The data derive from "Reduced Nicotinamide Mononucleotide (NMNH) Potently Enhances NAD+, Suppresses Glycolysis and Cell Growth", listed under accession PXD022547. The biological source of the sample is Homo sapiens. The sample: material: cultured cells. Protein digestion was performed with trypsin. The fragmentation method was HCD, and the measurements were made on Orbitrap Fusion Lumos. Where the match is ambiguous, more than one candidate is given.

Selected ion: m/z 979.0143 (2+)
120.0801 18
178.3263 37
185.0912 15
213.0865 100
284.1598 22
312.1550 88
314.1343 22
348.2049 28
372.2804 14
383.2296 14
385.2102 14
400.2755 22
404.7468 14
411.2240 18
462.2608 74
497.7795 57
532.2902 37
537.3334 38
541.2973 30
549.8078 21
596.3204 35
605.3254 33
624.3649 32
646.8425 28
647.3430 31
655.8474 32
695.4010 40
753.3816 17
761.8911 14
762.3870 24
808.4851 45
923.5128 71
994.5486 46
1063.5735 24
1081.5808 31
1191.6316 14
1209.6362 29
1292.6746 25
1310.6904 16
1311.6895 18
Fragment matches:
m/z 213.0865: int PD
m/z 312.1550: int PDV
m/z 923.5128: b7
m/z 497.7795: b8²⁺
m/z 994.5486: b8
m/z 808.4851: b6
m/z 695.4010: b5
m/z 537.3334: b3
m/z 532.2902: b9-H2O²⁺
m/z 596.3204: b10-H2O²⁺
m/z 605.3254: b10²⁺
m/z 655.8474: b11²⁺
m/z 624.3649: b4
m/z 647.3430: y6
m/z 1081.5808: b9
m/z 541.2973: b9²⁺
m/z 1209.6362: b10
m/z 646.8425: b11-H2O²⁺
m/z 1292.6746: b11-H2O
m/z 1063.5735: b9-H2O
m/z 762.3870: b13²⁺ M+1
m/z 314.1343: int TPD
m/z 400.2755: b2
m/z 120.0801: Imm-F
m/z 1311.6895: b11 M+1
m/z 411.2240: int PDVV
m/z 753.3816: b13-NH3²⁺
m/z 1310.6904: b11
m/z 185.0912: int PD-CO
m/z 761.8911: b13²⁺
m/z 1191.6316: b10-H2O
m/z 372.2804: a2
Rank 1: [TMT6plex]-GIHSAIDASQTPDVVFA (prob. 99%)
Modifications: a TMT 6/10/11-plex tag on the N-terminus
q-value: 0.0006
Source protein: Adenylate kinase 2, mitochondrial (AK2, P54819)
Measured neutral mass: 1956.014 Da
Stretches of unproven order: G1-I2, P12-D13, V14-A17